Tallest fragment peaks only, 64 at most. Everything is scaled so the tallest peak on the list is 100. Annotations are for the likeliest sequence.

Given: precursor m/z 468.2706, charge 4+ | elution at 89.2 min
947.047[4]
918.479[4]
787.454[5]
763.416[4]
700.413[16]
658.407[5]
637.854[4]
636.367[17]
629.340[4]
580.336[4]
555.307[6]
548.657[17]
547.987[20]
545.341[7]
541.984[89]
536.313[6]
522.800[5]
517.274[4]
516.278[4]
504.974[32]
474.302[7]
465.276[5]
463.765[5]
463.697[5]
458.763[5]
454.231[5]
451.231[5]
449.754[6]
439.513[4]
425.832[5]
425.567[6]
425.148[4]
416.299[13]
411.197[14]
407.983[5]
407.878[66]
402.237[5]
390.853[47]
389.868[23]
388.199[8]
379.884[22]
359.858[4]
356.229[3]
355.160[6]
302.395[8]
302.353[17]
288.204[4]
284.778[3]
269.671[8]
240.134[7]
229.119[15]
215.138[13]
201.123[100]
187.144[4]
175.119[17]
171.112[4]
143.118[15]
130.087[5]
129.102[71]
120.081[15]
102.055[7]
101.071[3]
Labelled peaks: 102.055 = imm. E, 175.119 = y1, 201.123 = a2, 229.119 = b2, 288.204 = y2, 356.229 = internal-IKN, 416.299 = y3, 439.513 = y14++++, 449.754 = y7-H2O++, 458.763 = y7++, 463.765 = precursor-H2O++++, 504.974 = y12+++, 522.800 = y8++, 545.341 = y4, 547.987 = y13+++, 636.367 = y10++, 700.413 = y11++, 787.454 = y6
Candidate sequences:
1. DLEIKNLKEEIEKLR 99%
Modified residues: none
Chemical formula: C82H144N22O27
Intensity explained: 33%
Protein match: Serine/threonine-protein kinase MRCK alpha (CDC42BPA, Q5VT25)
Location: 486-500
Taxon: Homo sapiens

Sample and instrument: Biological source: Homo sapiens. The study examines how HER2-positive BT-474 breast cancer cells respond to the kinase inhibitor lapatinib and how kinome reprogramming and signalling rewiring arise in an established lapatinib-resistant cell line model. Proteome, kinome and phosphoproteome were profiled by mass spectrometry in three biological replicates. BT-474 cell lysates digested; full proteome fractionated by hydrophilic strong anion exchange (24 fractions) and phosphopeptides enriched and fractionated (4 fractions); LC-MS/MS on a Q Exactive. Digested with trypsin. Fragmentation technique: HCD.